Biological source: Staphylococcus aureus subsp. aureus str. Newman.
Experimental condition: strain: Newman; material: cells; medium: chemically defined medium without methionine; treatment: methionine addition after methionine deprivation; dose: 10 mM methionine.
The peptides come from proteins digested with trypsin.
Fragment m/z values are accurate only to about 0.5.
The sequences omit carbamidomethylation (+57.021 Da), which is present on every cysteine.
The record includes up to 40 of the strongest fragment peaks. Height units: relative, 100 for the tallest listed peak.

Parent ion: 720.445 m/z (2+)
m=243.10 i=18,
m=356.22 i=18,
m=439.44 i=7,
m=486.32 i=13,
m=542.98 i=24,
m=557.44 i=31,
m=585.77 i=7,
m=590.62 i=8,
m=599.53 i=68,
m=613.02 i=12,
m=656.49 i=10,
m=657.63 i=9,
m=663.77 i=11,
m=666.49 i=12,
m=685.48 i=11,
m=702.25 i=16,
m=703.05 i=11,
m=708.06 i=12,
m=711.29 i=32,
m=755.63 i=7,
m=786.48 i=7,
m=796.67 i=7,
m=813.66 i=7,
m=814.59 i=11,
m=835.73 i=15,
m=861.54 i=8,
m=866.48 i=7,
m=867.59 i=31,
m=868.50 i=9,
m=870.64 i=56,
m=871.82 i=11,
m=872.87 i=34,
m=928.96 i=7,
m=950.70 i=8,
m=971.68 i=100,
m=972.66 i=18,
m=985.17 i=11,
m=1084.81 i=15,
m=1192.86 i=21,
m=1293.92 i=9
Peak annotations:
  557.44 y5
  685.48 y6
  813.66 y7
  870.64 y8
  971.68 y9
  486.32 y9^2+
  1084.81 y10
  542.98 y10^2+
  599.53 y11^2+
  243.10 b2
  356.22 b3
  755.63 b7
  1192.86 b11
  1293.92 b12
  796.67 y7-NH3
  590.62 y11-H2O^2+
  866.48 b8-NH3
  711.29 precursor-H2O^2+
  871.82 y8 13C
  972.66 y9 13C
Peptide call: LELITGQKPLVTK - almost certain, 99%
Modifications: none; Molecular formula: C66H118N16O19; Matched intensity: 66%; Bonds covered: 9 of 12; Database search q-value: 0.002; Precursor neutral mass: 1438.875 Da; Cleavage: one end was not made by the enzyme